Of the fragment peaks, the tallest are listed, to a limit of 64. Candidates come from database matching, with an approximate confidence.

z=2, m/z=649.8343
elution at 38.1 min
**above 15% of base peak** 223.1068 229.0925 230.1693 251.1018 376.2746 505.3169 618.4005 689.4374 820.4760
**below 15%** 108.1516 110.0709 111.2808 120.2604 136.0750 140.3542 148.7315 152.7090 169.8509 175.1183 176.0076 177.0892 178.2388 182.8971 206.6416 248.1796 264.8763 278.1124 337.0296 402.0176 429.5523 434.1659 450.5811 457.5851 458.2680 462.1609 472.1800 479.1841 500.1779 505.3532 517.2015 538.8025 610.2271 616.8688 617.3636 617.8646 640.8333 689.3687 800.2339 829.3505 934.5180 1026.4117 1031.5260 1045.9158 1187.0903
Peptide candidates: {"SYNNMALEK(tmt)": 0.99}
PTMs: a TMT 6/10/11-plex tag on K9; Elemental formula: C53[13C]4H92N13[15N]O18S; Calculated monoisotopic mass: 1297.6539 Da; Error: +0.1 ppm; Explained intensity: 70%; Bonds covered: 7 of 8; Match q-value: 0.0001; Precursor neutral mass: 1297.654 Da
Assigned peaks: 136.0750 (imm Y), 223.1068 (a2), 229.0925 (internal-NN), 230.1693 (intact tag), 251.1018 (b2), 278.1124 (internal-YN), 376.2746 (y1), 462.1609 (b4-NH3), 479.1841 (b4), 505.3169 (y2), 610.2271 (b5), 618.4005 (y3), 640.8333 (p-H2O(2+)), 689.4374 (y4), 820.4760 (y5), 934.5180 (y6)

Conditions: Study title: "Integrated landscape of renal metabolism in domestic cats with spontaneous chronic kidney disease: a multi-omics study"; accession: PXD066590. Sample source (organism): Felis catus. Protein digestion was performed with trypsin. The instrument used was Orbitrap Fusion Lumos.